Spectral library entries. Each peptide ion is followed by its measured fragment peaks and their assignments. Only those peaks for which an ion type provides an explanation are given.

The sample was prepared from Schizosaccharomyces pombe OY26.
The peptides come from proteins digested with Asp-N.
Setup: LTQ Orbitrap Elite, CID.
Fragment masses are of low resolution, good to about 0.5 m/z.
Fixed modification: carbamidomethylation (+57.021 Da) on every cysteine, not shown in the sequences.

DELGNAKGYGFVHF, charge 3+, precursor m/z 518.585
217.04, int 8 "a2+"
245.04, int 15 "b2+"
358.15, int 2 "b3+"
570.46, int 7 "y10++"
599.00, int 59 "y11++"
606.27, int 4 "y5+"
607.33, int 2 "y5+ isotope"
655.64, int 100 "y12++"
Match probability: 99%